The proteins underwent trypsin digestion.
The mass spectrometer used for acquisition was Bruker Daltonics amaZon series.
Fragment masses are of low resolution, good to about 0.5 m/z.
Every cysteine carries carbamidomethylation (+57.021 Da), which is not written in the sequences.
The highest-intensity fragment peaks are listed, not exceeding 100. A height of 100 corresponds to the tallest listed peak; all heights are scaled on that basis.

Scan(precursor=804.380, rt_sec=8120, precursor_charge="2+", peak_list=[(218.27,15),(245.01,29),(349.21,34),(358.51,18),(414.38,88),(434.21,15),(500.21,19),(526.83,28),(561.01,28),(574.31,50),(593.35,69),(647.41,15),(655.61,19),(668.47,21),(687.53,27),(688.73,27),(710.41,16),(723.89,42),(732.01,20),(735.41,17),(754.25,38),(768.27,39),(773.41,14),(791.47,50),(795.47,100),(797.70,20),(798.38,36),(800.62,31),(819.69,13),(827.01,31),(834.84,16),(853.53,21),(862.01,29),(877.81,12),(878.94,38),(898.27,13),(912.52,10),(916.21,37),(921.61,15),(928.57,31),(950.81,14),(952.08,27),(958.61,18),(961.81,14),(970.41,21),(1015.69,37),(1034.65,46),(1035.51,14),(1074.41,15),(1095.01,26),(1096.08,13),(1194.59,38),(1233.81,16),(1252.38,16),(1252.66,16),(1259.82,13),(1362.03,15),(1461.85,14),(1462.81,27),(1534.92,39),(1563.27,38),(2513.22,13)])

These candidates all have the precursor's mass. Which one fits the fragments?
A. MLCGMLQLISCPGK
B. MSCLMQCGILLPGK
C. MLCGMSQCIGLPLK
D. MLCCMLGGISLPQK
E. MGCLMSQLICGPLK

E; MGCLMSQLICGPLK. How many b and y ions match? 5 for A, 4 for B, 6 for C, 3 for D and 14 for E.

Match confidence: very strong
Labelled peaks: 414.38 y4, 574.31 y5, 687.53 y6, 800.62 y7, 928.57 y8, 1015.69 y9, 1259.82 y11, 710.41 y12²⁺, 349.21 b3, 593.35 b5, 921.61 b8, 1034.65 b9, 1194.59 b10, 1461.85 b13, 434.21 a4, 795.47 p-H2O²⁺, 1035.51 b9+i